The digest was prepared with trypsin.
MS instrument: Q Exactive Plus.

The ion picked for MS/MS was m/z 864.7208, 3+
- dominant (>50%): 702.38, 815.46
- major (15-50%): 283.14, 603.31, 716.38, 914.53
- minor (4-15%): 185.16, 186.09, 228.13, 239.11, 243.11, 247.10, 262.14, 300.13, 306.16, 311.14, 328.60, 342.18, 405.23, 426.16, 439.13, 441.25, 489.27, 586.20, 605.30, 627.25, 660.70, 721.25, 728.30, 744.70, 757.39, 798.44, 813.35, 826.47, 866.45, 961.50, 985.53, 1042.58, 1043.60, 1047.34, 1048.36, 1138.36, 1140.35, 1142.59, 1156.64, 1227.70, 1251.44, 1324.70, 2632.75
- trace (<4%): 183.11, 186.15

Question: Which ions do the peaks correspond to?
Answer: {"y(2) +DK": 262.14, "y(4) +NL": 489.27, "y(5) +N": 603.31, "y(6) +V": 702.38, "y(7) +I": 815.46, "y(8) +V": 914.53, "y(9) +Q": 1042.58, "y(10) +N": 1156.64, "b(2) +YF": 311.14, "b(3) +D": 426.16, "b(4) +C(cam)": 586.20, "b(9)": 1138.36, "b(10) +I": 1251.44, "y(7)-NH3": 798.44, "y(12)-NH3": 1324.70, "a(2)": 283.14, "internal NA": 186.09, "internal IN": 228.13, "internal NQ": 243.11, "internal NAN": 300.13, "internal NQV": 342.18, "internal DC(cam)Y": 439.13, "internal IVNN": 441.25}

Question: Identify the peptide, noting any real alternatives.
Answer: YFDC(cam)YDGGC(cam)INANQVIVNNLDK
ID confidence: confident

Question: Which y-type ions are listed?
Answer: y2, y4, y5, y6, y7, y8, y9 and y10.

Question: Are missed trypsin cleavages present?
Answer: Missed sites: 0.